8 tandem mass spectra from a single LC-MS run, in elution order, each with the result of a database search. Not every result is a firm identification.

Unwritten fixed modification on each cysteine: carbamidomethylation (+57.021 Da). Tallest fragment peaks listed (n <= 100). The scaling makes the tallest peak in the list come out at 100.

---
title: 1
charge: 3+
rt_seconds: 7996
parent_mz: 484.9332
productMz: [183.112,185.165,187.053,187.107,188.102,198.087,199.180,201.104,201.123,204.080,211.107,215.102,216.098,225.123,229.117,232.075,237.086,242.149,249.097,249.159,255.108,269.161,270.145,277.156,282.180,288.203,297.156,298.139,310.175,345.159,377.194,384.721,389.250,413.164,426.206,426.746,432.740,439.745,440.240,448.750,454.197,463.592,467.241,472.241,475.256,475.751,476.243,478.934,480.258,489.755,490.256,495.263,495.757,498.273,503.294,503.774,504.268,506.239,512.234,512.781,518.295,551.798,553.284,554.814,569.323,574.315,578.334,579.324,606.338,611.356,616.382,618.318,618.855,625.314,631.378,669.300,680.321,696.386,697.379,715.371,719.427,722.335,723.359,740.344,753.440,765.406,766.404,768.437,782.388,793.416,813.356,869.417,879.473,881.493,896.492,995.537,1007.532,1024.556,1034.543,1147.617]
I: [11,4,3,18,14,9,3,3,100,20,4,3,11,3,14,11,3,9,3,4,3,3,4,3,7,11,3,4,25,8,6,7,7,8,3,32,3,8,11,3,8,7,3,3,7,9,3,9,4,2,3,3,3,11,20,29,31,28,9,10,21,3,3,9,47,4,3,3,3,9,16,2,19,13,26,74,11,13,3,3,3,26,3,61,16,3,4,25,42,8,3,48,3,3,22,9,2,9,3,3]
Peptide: NTVLQQHLETLR at M+1
Certainty: fairly confident, 90%
Monoisotopic mass: 1450.7892 Da; Share of listed intensity explained: 29%; Cleavages seen: 9 of 11; Protein: High mobility group protein 20A (HMG20A, Q9NP66); Measured neutral mass: 1451.778 Da (M+1 peak)
Fragment ions:
a2 188.102
b2-H2O 198.087
b2 216.098
y2 288.203
b3-H2O 297.156
b3-NH3 298.139
y6++ 384.721
y3 389.250
y7-H2O++ 439.745
y7-NH3++ 440.240
y7++ 448.750
parent-NH3+++ 478.934
y8-H2O++ 503.774
y8-NH3++ 504.268
y8++ 512.781
y4 518.295
y9++ 569.323
y10++ 618.855
y5 631.378
y6 768.437
y7-NH3 879.473
y7 896.492
y8-NH3 1007.532
y8 1024.556

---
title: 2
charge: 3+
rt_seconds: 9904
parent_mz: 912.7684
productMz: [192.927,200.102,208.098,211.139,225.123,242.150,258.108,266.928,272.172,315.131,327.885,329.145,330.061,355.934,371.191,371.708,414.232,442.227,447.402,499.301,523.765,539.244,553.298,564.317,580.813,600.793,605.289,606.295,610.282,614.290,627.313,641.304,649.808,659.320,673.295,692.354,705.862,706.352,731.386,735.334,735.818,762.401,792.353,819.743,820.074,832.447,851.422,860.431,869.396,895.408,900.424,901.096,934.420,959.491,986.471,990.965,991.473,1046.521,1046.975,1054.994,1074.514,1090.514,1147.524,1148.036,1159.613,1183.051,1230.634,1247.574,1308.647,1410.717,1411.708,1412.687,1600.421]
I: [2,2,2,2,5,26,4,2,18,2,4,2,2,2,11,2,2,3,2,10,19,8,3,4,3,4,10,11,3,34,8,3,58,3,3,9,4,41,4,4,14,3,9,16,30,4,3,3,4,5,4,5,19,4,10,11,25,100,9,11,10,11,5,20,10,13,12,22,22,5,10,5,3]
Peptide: LQEANAQLAEQACPHDVEMTPVQR at M+1
Certainty: fairly confident, 90%
Monoisotopic mass: 2734.2803 Da; Share of listed intensity explained: 33%; Cleavages seen: 14 of 23; Protein: Lethal(2) giant larvae protein homolog 1 (LLGL1, Q15334); Measured neutral mass: 2735.283 Da (M+1 peak)
Fragment ions:
b2-NH3 225.123
b2 242.150
int EAN 315.131
int QEA 329.145
b3 371.191
a4 414.232
b4 442.227
y4 499.301
b5-NH3 539.244
y10++ 606.295
b6-NH3 610.282
b6 627.313
y6 731.386
b8-NH3 851.422
y7 860.431
y16++ 934.420
y8 959.491
y17++ 990.965
y17++ 13C 991.473
y18++ 1054.994
y9 1074.514
y19++ 1090.514
y20++ 1147.524
y21++ 1183.051
y22++ 1247.574
y11 1308.647

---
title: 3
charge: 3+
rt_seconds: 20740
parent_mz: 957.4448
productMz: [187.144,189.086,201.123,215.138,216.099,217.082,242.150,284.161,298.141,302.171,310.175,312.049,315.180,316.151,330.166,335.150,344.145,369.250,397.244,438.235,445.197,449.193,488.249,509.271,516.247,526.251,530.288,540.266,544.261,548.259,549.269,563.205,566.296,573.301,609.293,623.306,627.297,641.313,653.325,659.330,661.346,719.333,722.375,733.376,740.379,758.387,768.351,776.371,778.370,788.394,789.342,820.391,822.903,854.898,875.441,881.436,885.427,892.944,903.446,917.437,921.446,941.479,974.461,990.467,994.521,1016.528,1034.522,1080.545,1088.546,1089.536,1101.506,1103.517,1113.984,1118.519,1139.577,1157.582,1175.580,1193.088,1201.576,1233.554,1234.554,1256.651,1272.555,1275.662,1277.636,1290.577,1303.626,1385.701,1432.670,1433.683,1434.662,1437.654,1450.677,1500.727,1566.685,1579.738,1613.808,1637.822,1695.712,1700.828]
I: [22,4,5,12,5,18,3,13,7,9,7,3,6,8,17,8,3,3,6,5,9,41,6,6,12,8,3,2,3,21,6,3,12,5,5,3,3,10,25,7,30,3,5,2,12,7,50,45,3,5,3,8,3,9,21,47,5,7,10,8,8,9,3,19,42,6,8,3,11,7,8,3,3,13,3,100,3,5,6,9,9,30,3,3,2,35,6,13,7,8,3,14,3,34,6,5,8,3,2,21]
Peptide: SELWKPEAFSQEFGDQDVDLVNCR at M+1
Certainty: fairly confident, 90%
Monoisotopic mass: 2868.3025 Da; Share of listed intensity explained: 37%; Cleavages seen: 18 of 23; Protein: Lysine-specific demethylase 3B (KDM3B, Q7LBC6); Measured neutral mass: 2869.313 Da (M+1 peak)
Fragment ions:
a2 189.086
int SQ 216.099
b2 217.082
int PEA 298.141
a3 302.171
int WK 315.180
b3 330.166
y2 335.150
y3 449.193
a4 488.249
b4 516.247
y4 548.259
y5 661.346
y12++ 719.333
y6 776.371
y7 875.441
b8 941.479
y8 990.467
b9 1088.546
y9-NH3 1101.506
y9 1118.519
b10 1175.580
y10 1233.554
y10 13C 1234.554
y11-H2O 1272.555
y11 1290.577
b11 1303.626
b12 1432.670
b12 13C 1433.683
y12 1437.654
y13 1566.685
b13 1579.738

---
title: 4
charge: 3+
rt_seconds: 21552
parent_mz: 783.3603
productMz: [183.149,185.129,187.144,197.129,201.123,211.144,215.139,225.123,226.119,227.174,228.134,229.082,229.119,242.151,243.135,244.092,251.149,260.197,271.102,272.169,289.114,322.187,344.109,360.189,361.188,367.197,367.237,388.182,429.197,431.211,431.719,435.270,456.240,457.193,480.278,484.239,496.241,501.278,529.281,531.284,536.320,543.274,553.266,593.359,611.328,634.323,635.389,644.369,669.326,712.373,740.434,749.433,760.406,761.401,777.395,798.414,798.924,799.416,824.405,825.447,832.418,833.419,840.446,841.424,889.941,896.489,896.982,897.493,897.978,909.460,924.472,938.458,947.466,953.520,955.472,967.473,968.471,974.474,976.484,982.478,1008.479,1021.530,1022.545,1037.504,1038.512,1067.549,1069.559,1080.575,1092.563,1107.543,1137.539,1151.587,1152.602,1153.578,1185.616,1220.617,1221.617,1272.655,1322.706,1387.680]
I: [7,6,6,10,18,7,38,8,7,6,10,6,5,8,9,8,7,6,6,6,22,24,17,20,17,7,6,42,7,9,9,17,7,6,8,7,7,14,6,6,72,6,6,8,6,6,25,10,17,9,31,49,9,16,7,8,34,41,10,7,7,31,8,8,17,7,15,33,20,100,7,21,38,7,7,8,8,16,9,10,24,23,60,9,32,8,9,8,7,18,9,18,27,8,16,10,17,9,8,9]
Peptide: SSNVLSEDQ[+0.9840]DSYLCNVTLFR
Certainty: tentative, 60%
Also possible: SSNVLSEDQDSYLCNVTLFR at M+1 - tentative, 40%
Protein: V-type proton ATPase subunit C 1 (ATP6V1C1, P21283); Measured neutral mass: 2347.059 Da
Fragment ions under the best match:
b3-H2O 271.102
b3 289.114
y2 322.187
a4 360.189
b4 388.182
y3 435.270
b5-NH3 484.239
y4 536.320
y5 635.389
y6 749.433
y7 909.460
y8 1022.545
y9 1185.616
y11 1387.680

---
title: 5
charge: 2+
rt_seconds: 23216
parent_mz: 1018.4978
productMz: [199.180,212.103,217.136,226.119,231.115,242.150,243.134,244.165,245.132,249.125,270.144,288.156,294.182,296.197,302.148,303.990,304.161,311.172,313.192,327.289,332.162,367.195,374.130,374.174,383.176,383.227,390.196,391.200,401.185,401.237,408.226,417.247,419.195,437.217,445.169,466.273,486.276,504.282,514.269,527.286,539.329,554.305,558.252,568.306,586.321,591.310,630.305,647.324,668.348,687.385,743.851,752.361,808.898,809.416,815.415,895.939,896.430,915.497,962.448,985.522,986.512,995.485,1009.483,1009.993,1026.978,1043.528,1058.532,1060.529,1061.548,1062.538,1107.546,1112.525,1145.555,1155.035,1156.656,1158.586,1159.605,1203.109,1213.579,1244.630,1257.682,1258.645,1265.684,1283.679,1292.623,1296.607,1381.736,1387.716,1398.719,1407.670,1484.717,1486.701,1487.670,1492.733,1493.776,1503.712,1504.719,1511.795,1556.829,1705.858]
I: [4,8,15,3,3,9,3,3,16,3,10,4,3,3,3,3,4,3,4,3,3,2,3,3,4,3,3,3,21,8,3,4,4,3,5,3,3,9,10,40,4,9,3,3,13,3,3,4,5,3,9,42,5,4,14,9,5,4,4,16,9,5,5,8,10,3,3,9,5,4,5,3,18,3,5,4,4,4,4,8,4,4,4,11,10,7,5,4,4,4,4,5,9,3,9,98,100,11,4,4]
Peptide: LMSSLPNFCGIFNHLER at M+1
Certainty: fairly confident, 90%
Monoisotopic mass: 2033.9815 Da; Share of listed intensity explained: 54%; Cleavages seen: 12 of 16; Protein: KH domain-containing RNA-binding protein QKI (QKI, Q96PU8); Measured neutral mass: 2034.981 Da (M+1 peak)
Fragment ions:
a2 217.136
b2 245.132
int SSL-H2O 270.144
int SSL 288.156
y2 304.161
b3 332.162
a4 391.200
b4-H2O 401.185
y3 417.247
b4 419.195
b5-H2O 514.269
y4 554.305
y5 668.348
y12-NH3++ 743.851
y12++ 752.361
y13++ 808.898
y6 815.415
y15++ 895.939
y8 985.522
parent-NH3++ 1009.483
parent-NH3++ 13C 1009.993
y9 1145.555
y10 1292.623
y12-NH3 1486.701
y12 1503.712
y12 13C 1504.719

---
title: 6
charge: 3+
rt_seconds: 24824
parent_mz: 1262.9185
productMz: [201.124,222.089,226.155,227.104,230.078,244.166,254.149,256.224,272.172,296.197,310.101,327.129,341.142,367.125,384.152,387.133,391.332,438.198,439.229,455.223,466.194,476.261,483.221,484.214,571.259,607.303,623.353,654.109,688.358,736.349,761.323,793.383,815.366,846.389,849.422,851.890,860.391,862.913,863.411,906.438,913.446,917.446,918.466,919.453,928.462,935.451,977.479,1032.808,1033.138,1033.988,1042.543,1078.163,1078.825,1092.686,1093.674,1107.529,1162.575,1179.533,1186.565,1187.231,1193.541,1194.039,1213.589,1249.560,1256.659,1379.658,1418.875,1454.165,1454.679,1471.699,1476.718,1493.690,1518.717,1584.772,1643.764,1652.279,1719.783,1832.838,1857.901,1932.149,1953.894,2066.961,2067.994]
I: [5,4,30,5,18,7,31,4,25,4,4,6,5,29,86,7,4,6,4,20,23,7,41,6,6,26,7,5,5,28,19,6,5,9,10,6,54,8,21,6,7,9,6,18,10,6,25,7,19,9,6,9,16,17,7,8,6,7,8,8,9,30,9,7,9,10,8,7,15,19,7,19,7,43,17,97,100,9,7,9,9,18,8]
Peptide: DNPGVPGNAGPPSHIIGDEEIPENCLEQLEMGFPR at M+1
Certainty: fairly confident, 90%
Monoisotopic mass: 3784.7461 Da; Share of listed intensity explained: 59%; Cleavages seen: 15 of 34; Protein: Leucine-rich repeat-containing protein 41 (LRRC41, Q15345); Measured neutral mass: 3785.734 Da (M+1 peak)
Fragment ions:
int PE 227.104
b2 230.078
int PGV 254.149
y2 272.172
b3-NH3 310.101
b3 327.129
b4-NH3 367.125
b4 384.152
a5 455.223
b5-NH3 466.194
y4 476.261
b5 483.221
y5 607.303
y6 736.349
y7 849.422
y14-NH3++ 851.890
y14++ 860.391
y8 977.479
b21++ 1033.988
y20-H2O++ 1179.533
y11 1379.658
y25++ 1454.165
y25++ 13C 1454.679
y12 1493.690
y30-NH3++ 1643.764
y30++ 1652.279
y14 1719.783
y15 1832.838
b20 1953.894
b21 2066.961

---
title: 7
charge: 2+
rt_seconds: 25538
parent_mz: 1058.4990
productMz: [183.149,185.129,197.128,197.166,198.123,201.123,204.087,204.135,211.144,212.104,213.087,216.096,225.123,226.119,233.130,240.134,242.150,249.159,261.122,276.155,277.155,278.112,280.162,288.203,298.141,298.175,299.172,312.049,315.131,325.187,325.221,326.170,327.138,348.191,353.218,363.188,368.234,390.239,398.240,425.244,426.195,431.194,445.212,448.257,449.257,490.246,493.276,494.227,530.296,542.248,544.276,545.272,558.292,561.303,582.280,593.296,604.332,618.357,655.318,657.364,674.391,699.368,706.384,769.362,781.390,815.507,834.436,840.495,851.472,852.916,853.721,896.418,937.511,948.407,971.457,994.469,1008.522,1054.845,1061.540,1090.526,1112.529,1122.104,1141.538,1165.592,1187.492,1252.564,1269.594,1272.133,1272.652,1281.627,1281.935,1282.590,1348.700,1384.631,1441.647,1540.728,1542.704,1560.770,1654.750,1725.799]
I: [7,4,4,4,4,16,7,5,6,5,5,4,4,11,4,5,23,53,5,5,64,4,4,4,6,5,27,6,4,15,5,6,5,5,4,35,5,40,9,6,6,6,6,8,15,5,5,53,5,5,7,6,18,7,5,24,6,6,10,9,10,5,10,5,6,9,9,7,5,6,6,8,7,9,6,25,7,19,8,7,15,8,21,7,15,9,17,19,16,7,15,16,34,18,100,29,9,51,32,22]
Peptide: YILANVGDQFCQLVMSEK at M+1
Certainty: fairly confident, 90%
Monoisotopic mass: 2114.0176 Da; Share of listed intensity explained: 52%; Cleavages seen: 15 of 17; Protein: Lysine-specific demethylase 3B (KDM3B, Q7LBC6); Measured neutral mass: 2114.983 Da (M+1 peak)
Fragment ions:
int LA 185.129
int QL 242.150
a2 249.159
y2 276.155
b2 277.155
int LAN 299.172
y3 363.188
b3 390.239
int LANV 398.240
y4 494.227
b5-NH3 558.292
y5 593.296
b6-NH3 657.364
b6 674.391
y6 706.384
y7 834.436
y8 994.469
y9 1141.538
y10-NH3 1252.564
y10 1269.594
y11 1384.631
y12 1441.647
y13 1540.728
y14 1654.750
y15 1725.799

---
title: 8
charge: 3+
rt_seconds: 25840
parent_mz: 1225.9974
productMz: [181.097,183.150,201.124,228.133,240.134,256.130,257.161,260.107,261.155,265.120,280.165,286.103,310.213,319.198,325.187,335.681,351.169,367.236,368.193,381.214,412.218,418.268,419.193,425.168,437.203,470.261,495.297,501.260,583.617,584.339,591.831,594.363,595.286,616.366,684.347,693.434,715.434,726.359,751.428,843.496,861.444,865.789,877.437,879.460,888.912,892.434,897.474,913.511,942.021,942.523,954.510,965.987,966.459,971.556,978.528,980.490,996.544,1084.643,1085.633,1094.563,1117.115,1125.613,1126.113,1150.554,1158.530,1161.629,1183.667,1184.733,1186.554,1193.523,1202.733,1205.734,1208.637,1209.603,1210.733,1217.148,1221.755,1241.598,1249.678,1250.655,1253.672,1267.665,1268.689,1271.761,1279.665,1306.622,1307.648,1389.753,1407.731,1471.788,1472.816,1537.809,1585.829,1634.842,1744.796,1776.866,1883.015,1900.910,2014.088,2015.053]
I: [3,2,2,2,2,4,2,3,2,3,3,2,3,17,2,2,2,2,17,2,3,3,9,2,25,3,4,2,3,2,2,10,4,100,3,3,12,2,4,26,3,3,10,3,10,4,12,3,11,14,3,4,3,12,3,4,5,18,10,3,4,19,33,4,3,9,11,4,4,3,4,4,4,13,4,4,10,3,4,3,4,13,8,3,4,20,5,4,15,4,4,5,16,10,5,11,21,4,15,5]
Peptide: DSTPVIANVVSLASAPAAQPTVNSNSVLQGAVPTVTAK at M+1
Certainty: fairly confident, 90%
Monoisotopic mass: 3673.9527 Da; Share of listed intensity explained: 57%; Cleavages seen: 15 of 37; Protein: Zinc finger MYM-type protein 4 (ZMYM4, Q5VZL5); Measured neutral mass: 3674.970 Da (M+1 peak)
Fragment ions:
y2-NH3 201.124
int GAV 228.133
int APA 240.134
int SAP 256.130
b3-H2O 286.103
int PVI 310.213
y3 319.198
int GAVP 325.187
int PAAQ 368.193
int PTVN 412.218
y4 418.268
int PTVTA 470.261
int PVIAN 495.297
int PVIANV 594.363
y6 616.366
b7 684.347
y7 715.434
y9 843.496
b9-H2O 879.460
b9 897.474
y19++ 942.021
y19++ 13C 942.523
y10-NH3 954.510
y10 971.556
b10-H2O 978.528
b10 996.544
y11 1084.643
y23-NH3++ 1117.115
y23++ 1125.613
y23++ 13C 1126.113
b13-H2O 1249.678
b13-NH3 1250.655
b13 1267.665
y29++ 1389.753
b15-H2O 1407.731
y15 1471.788
y16 1585.829
y19 1883.015

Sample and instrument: The sample derives from Homo sapiens. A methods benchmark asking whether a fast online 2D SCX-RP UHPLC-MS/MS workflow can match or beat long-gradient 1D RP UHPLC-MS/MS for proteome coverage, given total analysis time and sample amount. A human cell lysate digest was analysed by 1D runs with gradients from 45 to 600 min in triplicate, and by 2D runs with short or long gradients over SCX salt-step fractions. Human cell lysate tryptic digest; online SCX (homemade column, salt steps 5–500 mM plus flow-through) to trap to 50 cm EASY-Spray C18 RP UHPLC, or 1D RP gradients 45–600 min; Q Exactive DDA. Experimental condition: material: cell lysate tryptic digest; method: 1D RP UHPLC-MS/MS, 600 min gradient. Digestion protease: trypsin. Precursors were fragmented using HCD.